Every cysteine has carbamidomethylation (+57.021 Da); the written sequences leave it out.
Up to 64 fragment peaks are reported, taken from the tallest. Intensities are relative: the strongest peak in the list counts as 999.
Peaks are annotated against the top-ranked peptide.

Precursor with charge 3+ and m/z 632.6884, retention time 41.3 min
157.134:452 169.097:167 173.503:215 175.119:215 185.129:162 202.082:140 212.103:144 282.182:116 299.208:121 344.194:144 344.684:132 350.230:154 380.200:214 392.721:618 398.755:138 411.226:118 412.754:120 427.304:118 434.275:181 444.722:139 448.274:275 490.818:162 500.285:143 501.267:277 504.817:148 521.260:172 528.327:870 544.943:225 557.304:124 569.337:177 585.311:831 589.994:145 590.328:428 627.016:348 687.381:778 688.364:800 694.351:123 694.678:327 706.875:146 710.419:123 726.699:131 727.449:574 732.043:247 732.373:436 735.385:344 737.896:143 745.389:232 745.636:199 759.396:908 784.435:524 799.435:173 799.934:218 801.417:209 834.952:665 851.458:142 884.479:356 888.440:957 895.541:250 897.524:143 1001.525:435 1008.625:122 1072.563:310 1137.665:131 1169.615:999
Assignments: 157.134 = internal AL-CO, 169.097 = internal PA, 175.119 = y1, 185.129 = internal AL, 202.082 = internal SN, 282.182 = b3-NH3, 299.208 = b3, 344.684 = y5++, 380.200 = y6++, 411.226 = internal PALE, 412.754 = b8++, 427.304 = b4, 444.722 = y7++, 448.274 = b9++, 501.267 = y8++, 504.817 = b10++, 528.327 = y4, 569.337 = b11++, 585.311 = y10++, 589.994 = y16+++, 627.016 = precursor-NH3+++, 688.364 = y5, 710.419 = b7-NH3, 727.449 = b7, 735.385 = y13++, 759.396 = y6, 799.435 = y14++, 799.934 = y14++ 13C, 834.952 = y15++, 884.479 = y16++, 888.440 = y7, 895.541 = b9, 1001.525 = y8, 1008.625 = b10, 1072.563 = y9, 1137.665 = b11, 1169.615 = y10
Ranking: {"KVAKSNVPALEACPQKR": "99%"}
PTMs: only the fixed ones | Chemical formula: C81H142N26O24S | Calculated mass: 1895.0411 Da | Mass error: +1.2 ppm | Share of listed intensity explained: 66% | Bond coverage: 12 of 16 | Neutral mass: 1895.043 Da | Order not shown by the fragments: S5-V7, P14-K16

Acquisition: enzyme=trypsin. How were the ions fragmented? By HCD.